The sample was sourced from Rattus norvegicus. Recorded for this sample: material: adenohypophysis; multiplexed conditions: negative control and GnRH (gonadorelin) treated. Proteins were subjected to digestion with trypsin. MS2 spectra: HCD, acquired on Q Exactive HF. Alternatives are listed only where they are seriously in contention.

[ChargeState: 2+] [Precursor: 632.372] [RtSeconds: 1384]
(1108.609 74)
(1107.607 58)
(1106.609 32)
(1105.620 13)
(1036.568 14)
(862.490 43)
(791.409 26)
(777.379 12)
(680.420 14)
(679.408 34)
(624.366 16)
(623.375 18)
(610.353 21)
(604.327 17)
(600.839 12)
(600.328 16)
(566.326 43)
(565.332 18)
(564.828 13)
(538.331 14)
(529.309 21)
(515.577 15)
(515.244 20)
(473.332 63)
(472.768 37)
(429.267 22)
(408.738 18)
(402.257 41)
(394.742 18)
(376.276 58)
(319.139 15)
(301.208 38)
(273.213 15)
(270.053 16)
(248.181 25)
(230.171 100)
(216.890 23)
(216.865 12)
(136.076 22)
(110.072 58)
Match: [TMT6plex]-ATPYEPK[TMT6plex] [firm]
Elemental formula: C53[13C]8H96N10[15N]2O16
Calculated monoisotopic mass: 1262.7276 Da
Cleavages seen: 4 of 6
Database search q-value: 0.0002
Order not shown by the fragments: P3-E5
Identified fragments:
y_1	376.276
y_2	473.332
y_5	862.490
b_1	301.208
b_2	402.257
b_5	791.409
a_1	273.213
prec-H2O 2+	623.375
Imm-Y	136.076
tag ion	230.171